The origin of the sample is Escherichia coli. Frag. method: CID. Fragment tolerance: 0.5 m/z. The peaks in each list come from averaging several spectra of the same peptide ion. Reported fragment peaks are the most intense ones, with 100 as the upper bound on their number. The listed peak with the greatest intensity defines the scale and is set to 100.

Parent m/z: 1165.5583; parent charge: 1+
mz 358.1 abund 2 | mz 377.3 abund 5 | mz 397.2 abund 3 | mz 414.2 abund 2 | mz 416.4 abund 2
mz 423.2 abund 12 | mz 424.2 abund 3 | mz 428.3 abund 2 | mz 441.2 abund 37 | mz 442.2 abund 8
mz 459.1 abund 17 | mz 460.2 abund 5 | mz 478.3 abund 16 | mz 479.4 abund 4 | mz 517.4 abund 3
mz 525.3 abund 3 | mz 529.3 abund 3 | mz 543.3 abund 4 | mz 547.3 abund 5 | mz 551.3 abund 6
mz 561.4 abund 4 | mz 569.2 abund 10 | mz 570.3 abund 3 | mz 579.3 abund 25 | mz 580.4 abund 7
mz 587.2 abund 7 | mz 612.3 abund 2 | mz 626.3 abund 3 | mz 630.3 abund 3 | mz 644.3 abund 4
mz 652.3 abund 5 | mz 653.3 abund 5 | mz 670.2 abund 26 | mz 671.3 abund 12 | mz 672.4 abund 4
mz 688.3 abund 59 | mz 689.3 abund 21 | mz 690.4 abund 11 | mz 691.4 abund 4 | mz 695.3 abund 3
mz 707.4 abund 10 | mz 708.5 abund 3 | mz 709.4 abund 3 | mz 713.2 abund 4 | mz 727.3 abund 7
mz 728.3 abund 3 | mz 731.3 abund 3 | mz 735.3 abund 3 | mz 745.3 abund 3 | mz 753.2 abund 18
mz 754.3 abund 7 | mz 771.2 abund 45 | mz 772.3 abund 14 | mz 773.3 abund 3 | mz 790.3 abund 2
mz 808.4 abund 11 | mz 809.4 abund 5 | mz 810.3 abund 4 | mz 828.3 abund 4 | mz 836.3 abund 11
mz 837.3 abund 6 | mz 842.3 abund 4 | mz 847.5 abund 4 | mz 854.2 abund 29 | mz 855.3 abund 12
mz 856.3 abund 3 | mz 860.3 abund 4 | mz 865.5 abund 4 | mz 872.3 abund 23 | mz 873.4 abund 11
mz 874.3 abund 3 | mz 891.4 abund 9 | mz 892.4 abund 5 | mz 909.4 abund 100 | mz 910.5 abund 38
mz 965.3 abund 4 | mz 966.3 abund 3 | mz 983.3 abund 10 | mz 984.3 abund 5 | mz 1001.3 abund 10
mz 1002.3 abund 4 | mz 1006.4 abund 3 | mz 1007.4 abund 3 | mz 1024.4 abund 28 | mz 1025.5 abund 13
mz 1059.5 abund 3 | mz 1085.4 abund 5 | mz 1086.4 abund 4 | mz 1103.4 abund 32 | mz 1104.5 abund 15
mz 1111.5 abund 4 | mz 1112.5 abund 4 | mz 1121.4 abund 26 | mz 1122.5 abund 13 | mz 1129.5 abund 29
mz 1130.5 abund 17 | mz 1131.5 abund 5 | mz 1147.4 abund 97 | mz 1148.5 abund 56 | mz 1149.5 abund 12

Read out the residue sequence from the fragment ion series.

The precursor m/z of 1165.5583 at charge 1+ translates to a neutral mass of 1164.551 Da.

y ladder, read from the C-terminal end, beginning with water plus a proton (19.018):
y 478.3: +459.3 = a gap, left open
y 579.3: +101.0 = T
y 707.4: +128.1 = K/Q
y 808.4: +101.0 = T
y 909.4: +101.0 = T
y 1024.4: +115.0 = D
From the last y ion to the whole peptide (MH+): 141.2 = a gap, left open

b series from the N-terminal end, starting value H+ (1.007):
b 459.1: +458.1 = a gap, left open
b 688.3: +229.2 = a gap (could be D + N, or K/Q + T, in either order)
What is left from the last b ion to MH+ less water: 459.2 = a gap, left open

Together the steps give [141.2]DTT(K/Q)T[459.3], with each open stretch written as its mass.

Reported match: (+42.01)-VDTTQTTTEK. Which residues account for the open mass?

- (+42.01)-V: calculated 141.079, observed 141.2
- TTEK: calculated 459.233, observed 459.3
The whole peptide comes to 1164.551 Da, against 1164.551 measured.

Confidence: almost certain, 99%
Ions assigned:
m/z 441.2: b4-18
m/z 442.2: b4-18 M+1
m/z 459.1: b4
m/z 460.2: b4 M+1
m/z 478.3: y4
m/z 479.4: y4 M+1
m/z 569.2: b5-18
m/z 570.3: b5-18 M+1
m/z 579.3: y5
m/z 580.4: y5 M+1
m/z 670.2: b6-18
m/z 671.3: b6-18 M+1
m/z 688.3: b6
m/z 707.4: y6
m/z 708.5: y6 M+1
m/z 771.2: b7-18
m/z 772.3: b7-18 M+1
m/z 808.4: y7
m/z 809.4: y7 M+1
m/z 872.3: b8-18
m/z 873.4: b8-18 M+1
m/z 891.4: y8-18
m/z 892.4: y8-18 M+1
m/z 909.4: y8
m/z 910.5: y8 M+1
m/z 1024.4: y9
m/z 1025.5: y9 M+1
m/z 1147.4: precursor-18